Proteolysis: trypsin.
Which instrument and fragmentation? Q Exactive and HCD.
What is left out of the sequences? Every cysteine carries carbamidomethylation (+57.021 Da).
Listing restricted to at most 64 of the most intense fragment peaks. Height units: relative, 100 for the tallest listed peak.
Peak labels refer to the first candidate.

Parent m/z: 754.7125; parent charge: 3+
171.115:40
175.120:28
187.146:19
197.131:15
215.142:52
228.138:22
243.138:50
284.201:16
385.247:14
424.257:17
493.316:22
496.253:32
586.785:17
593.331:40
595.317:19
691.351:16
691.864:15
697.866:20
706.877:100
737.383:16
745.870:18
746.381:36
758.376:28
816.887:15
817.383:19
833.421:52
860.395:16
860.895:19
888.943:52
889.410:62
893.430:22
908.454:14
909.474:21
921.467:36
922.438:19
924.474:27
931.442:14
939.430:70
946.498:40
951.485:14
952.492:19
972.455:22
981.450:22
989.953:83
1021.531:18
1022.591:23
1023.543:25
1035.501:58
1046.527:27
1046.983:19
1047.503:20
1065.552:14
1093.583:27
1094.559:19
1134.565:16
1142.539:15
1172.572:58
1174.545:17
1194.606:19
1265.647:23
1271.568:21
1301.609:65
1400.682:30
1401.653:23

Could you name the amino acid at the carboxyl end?
That is arginine (R).

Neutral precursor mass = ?
It is 2261.116 Da, since (m/z − 1.00728) × 3 gives that value.

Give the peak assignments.
b2 (171.12) | y1 (175.12) | b3 (284.20) | b4 (385.25) | y4 (496.25) | y9++ (586.79) | y5 (595.32) | y6 (758.38) | y13++ (816.89) | y13++ 13C (817.38) | y14++ (860.40) | y14++ 13C (860.90) | y7 (921.47) | y16++ (939.43) | y17-NH3++ (981.45) | y17++ (989.95) | y8 (1035.50) | y9 (1172.57) | y10 (1301.61) | y11 (1400.68)

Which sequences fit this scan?
GIITTGSTMVEHNYYVSAYR
Assignment confidence: 0.99

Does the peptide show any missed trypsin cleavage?
No missed cleavages.

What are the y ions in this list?
y1, y4, y5, y6, y7, y8, y9, y10, y11, y13, y14, y16 and y17.

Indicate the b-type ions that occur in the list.
b2, b3 and b4.

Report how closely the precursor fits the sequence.
The theoretical value, m/z 754.7002, yields a relative error of +16.3 ppm.